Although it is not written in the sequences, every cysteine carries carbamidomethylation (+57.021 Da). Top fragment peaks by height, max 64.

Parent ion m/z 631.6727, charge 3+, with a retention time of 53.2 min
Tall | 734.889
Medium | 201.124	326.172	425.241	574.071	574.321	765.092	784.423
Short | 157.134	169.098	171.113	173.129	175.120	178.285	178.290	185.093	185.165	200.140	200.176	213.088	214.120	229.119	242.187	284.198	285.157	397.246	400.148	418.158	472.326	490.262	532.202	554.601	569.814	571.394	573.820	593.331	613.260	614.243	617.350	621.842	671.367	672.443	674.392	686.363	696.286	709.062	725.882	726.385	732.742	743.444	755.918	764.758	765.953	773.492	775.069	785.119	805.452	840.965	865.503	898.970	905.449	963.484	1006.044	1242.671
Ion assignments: y1 +R = 175.12 | y4 +IAL = 472.33 | y5 +V = 571.39 | y6 +T = 672.44 | y7 +T = 773.49 | y11 = 1242.67 | y11^2+ = 621.84 | y12^2+ +E = 686.36 | y13^2+ +P = 734.89 | y14^2+ +V = 784.42 | y15^2+ +L = 840.97 | y16^3+ +P = 593.33 | b2 +DP = 213.09 | b3 +L = 326.17 | b4 +V = 425.24 | y13-18^2+ = 725.88 | a2 = 185.09 | a4 = 397.25 | int(TV-28) = 173.13 | int(TV) = 201.12 | int(VIA) = 284.20 | int(PEEN[-17.0265]DK) = 696.29 | y13-18^2+ 13C = 726.39
Call: DPLVPEEN[-17.0265]DKTTVIALR (70%) / something unlisted (30%)
Neutral mass: 1891.996 Da

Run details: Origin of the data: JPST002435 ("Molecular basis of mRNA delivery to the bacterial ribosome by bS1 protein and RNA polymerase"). Origin (species): Escherichia coli. Sample conditions: fraction: peptide SEC fraction 8. The peptides result from digestion with trypsin. The instrument was Orbitrap Fusion Lumos, and the fragmentation method was HCD.